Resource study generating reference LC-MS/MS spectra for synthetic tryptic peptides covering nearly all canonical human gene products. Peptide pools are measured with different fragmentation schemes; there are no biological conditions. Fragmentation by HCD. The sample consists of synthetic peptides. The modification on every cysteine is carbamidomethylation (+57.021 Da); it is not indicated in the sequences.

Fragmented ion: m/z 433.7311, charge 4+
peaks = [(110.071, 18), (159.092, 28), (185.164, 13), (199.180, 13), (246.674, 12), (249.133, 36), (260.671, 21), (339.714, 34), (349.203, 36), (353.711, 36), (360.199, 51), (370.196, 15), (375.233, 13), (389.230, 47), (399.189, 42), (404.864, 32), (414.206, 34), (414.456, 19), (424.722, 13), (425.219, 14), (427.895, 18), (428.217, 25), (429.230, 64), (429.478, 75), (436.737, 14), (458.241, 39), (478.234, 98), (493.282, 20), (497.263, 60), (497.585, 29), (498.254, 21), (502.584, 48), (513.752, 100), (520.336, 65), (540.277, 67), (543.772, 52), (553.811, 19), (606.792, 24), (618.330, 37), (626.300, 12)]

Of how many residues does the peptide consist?
Its length is 14 residues.

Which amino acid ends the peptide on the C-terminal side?
R, that is, arginine.

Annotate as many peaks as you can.
360.199 y3 +GQR | 497.263 y4 +H | 249.133 y4++ | 626.300 y5 +E | 370.196 y6++ +I | 478.234 y8++ +SE | 513.752 y9++ +A | 606.792 y10++ +W | 404.864 y10+++ | 502.584 y12+++ +RH | 540.277 y13+++ +L | 520.336 b4 | 260.671 b4++ | 353.711 b5++ +W | 389.230 b6++ +A | 553.811 b9++ +SEI | 618.330 b10++ +E | 458.241 b11+++ +H | 199.180 a2 | 429.230 p-H2O++++ | 429.478 p-NH3++++ | 110.071 immonium H | 159.092 immonium W

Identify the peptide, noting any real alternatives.
LLRHWASEIEHGQR
Chance of being right: 0.99

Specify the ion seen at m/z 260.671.
Ion: b4++. m/z: 260.671. Corresponds to the first 4 residues (LLRH), charge 2+.

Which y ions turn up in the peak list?
y3, y4, y5, y6, y8, y9, y10, y12 and y13.

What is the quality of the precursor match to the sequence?
Expected m/z 433.7314; deviation -0.7 ppm.